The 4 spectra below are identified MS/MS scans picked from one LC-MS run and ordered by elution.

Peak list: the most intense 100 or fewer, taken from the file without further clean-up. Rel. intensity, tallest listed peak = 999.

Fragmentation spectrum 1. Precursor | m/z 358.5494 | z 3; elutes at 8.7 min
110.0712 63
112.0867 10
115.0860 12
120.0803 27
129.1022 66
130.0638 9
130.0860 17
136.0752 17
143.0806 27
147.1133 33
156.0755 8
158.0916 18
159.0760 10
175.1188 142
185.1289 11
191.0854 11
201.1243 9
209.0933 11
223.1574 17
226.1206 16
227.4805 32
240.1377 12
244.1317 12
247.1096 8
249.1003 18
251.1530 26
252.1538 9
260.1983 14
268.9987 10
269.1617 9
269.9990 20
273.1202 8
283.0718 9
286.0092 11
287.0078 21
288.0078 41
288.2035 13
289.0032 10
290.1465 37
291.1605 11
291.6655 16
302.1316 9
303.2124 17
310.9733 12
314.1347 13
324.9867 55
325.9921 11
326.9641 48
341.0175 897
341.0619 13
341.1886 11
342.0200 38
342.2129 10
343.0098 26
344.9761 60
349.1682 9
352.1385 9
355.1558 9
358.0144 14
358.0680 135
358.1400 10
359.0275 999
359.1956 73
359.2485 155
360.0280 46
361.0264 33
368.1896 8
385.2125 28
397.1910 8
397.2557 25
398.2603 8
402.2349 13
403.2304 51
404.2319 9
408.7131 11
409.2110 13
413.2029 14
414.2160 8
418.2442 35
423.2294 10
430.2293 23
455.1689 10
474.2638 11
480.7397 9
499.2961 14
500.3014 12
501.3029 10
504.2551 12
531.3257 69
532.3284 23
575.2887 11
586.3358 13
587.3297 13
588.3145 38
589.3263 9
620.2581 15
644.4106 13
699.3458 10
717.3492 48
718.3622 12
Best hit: KSDVILDRK
Confidence in the match: highly likely
Molecular formula: C46H84N14O15 | Cleavages seen: 5 of 8 | Protein match: Chromosome 10 C15orf48 homolog (C10H15orf48, A5PK67) | Protein's organism: Bos taurus | Residues the ladder does not order: K1-V4
Peak assignments: 147.1133 is y1 | 303.2124 is y2 | 418.2442 is y3 | 531.3257 is y4 | 644.4106 is y5 | 430.2293 is b4 | 129.1022 is y1-18 | 130.0860 is y1-17 | 314.1347 is b3-17 | 413.2029 is b4-17 | 402.2349 is a4 | 112.0867 is R-17 immonium | 532.3284 is y4 M+1

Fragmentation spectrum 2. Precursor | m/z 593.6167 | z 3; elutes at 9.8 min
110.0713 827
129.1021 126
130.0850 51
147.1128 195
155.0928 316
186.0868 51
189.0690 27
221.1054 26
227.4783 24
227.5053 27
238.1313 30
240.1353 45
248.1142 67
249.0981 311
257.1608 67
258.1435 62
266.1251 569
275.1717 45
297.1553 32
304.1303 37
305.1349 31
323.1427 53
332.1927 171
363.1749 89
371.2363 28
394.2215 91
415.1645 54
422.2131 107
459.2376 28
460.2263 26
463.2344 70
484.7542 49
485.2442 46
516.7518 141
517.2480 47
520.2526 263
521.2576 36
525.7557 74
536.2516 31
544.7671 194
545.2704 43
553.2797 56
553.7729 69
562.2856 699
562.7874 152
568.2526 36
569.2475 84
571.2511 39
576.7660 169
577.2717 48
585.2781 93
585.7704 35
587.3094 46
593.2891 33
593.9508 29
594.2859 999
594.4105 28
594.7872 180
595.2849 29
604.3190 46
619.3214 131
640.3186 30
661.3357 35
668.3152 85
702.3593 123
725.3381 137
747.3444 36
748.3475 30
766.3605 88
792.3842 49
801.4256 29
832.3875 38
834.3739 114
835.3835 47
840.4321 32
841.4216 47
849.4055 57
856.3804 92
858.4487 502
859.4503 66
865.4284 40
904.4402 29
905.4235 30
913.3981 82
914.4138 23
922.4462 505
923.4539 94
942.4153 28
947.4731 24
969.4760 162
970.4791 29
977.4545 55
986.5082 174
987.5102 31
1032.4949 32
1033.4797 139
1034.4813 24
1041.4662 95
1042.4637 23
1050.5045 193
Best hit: RTDKDSEISC[+57.0215]SEPVR
Confidence in the match: highly likely
Molecular formula: C70H119N23O29S | Cleavages seen: 5 of 14 | Protein match: Epithelial cell adhesion molecule (EPCAM, Q3T0L5) | Protein's organism: Bos taurus | Residues the ladder does not order: R1-E7, S11-E12, P13-R15
Peak assignments: 371.2363 is y3 | 587.3094 is y5 | 747.3444 is y6 | 834.3739 is y7 | 947.4731 is y8 | 832.3875 is b7 | 1032.4949 is b9 | 516.7518 is b9^2 | 257.1608 is y2-17 | 748.3475 is y6 M+1 | 835.3835 is y7 M+1

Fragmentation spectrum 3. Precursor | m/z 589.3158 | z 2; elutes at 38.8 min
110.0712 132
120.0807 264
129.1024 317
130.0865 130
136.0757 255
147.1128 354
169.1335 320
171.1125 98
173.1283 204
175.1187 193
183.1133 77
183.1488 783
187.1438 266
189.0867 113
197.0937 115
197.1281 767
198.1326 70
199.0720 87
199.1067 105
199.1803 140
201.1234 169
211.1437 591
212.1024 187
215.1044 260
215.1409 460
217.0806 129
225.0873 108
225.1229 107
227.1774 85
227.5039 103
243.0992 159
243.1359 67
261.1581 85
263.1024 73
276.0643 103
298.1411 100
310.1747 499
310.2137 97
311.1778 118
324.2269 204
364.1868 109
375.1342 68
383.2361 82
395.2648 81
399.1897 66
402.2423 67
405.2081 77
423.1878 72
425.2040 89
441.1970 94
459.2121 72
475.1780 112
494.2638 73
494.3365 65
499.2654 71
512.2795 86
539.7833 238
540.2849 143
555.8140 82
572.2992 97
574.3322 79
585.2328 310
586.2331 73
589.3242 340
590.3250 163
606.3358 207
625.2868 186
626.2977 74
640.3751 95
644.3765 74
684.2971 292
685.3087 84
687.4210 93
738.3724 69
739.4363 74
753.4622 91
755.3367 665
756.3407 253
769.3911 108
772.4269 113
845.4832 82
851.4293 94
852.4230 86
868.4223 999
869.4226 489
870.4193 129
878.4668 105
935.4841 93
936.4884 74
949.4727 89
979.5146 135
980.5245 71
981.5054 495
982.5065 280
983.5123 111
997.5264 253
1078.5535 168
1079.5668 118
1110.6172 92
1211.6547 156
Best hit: VPLLAVC[+57.0215]DYK
Confidence in the match: almost certain
Molecular formula: C54H88N12O15S | Cleavages seen: 9 of 9 | Protein match: Plectin (PLEC, A0A3Q1MRS3) | Protein's organism: Bos taurus | Residues the ladder does not order: none
Peak assignments: 147.1128 is y1 | 310.1747 is y2 | 425.2040 is y3 | 585.2328 is y4 | 684.2971 is y5 | 755.3367 is y6 | 868.4223 is y7 | 981.5054 is y8 | 1078.5535 is y9 | 539.7833 is y9^2 | 197.1281 is b2 | 310.2137 is b3 | 494.3365 is b5 | 129.1024 is y1-18 | 130.0865 is y1-17 | 169.1335 is a2 | 324.2269 is int(PLL) | 375.1342 is int(VC[+57.0215]D) | 395.2648 is int(PLLA) | 136.0757 is Y immonium | 198.1326 is b2 M+1 | 311.1778 is y2 M+1 | 540.2849 is y9^2 M+1 | 586.2331 is y4 M+1 | 756.3407 is y6 M+1 | 869.4226 is y7 M+1 | 870.4193 is y7 M+2 | 982.5065 is y8 M+1 | 983.5123 is y8 M+2
Likely co-fragmented peptide: ELDTVTLEDIKEHVK (3+), giving 243.1359 is b2 | 512.2795 is y4 | 640.3751 is y5 | 753.4622 is y6 | 997.5264 is y8 | 1110.6172 is y9 | 1211.6547 is y10

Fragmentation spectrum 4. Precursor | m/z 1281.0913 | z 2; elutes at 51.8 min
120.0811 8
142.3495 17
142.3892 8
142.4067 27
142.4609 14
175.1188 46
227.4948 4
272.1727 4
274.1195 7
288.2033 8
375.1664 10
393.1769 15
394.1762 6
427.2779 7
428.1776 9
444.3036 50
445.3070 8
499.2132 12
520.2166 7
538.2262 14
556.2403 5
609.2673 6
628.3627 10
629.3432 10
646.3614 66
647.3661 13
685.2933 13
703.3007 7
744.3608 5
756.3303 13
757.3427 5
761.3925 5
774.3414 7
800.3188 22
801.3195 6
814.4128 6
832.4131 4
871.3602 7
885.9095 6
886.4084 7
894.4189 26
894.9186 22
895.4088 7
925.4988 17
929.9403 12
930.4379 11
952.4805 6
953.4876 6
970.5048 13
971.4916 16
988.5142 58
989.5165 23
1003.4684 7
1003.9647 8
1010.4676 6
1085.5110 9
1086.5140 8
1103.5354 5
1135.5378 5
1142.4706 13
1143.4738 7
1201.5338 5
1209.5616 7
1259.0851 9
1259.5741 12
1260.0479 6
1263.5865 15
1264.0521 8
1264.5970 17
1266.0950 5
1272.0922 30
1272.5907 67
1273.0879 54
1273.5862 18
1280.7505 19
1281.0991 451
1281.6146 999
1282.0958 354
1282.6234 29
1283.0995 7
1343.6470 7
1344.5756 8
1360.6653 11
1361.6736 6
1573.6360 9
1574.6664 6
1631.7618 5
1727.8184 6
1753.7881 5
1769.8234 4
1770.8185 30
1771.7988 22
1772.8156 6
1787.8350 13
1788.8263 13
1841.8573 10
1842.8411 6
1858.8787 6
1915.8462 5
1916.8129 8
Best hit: GSFTYFAPSNEAWDNLDSDIRR
Confidence in the match: almost certain
Molecular formula: C113H161N31O38 | Cleavages seen: 12 of 21 | Residues the ladder does not order: G1-F3, P8-E11, A12-W13, N15-L16, S18-D19, I20-R21
Peak assignments: 175.1188 is y1 | 444.3036 is y3 | 646.3614 is y5 | 761.3925 is y6 | 988.5142 is y8 | 1103.5354 is y9 | 1360.6653 is y11 | 1787.8350 is y15 | 894.4189 is y15^2 | 1858.8787 is y16 | 929.9403 is y16^2 | 1003.4684 is y17^2 | 1135.5378 is y19^2 | 393.1769 is b4 | 556.2403 is b5 | 703.3007 is b6 | 774.3414 is b7 | 1201.5338 is b11 | 1573.6360 is b14 | 1915.8462 is b17 | 427.2779 is y3-17 | 628.3627 is y5-18 | 629.3432 is y5-17 | 744.3608 is y6-17 | 970.5048 is y8-18 | 971.4916 is y8-17 | 1343.6470 is y11-17 | 1769.8234 is y15-18 | 1770.8185 is y15-17 | 885.9095 is y15-17^2 | 1841.8573 is y16-17 | 274.1195 is b3-18 | 375.1664 is b4-18 | 538.2262 is b5-18 | 685.2933 is b6-18 | 756.3303 is b7-18 | 1272.0922 is precursor-18^2 | 1272.5907 is precursor-17^2 | 428.1776 is int(PSNE) | 499.2132 is int(PSNEA) | 120.0811 is F immonium | 394.1762 is b4 M+1 | 445.3070 is y3 M+1 | 647.3661 is y5 M+1 | 886.4084 is y15-17^2 M+1 | 894.9186 is y15^2 M+1 | 930.4379 is y16^2 M+1 | 989.5165 is y8 M+1 | 1003.9647 is y17^2 M+1 | 1273.0879 is precursor-17^2 M+1 | 1273.5862 is precursor-17^2 M+2 | 1361.6736 is y11 M+1 | 1788.8263 is y15 M+1

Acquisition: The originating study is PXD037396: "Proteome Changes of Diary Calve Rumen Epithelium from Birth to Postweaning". This sample is of Bos taurus origin. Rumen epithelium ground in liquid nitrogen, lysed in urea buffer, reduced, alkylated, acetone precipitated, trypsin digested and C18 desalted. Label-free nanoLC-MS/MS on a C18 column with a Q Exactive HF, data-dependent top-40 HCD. Conditions of this sample: strain: Holstein; material: rumen epithelium. Digestion: trypsin. Acquisition: HCD on Q Exactive HF.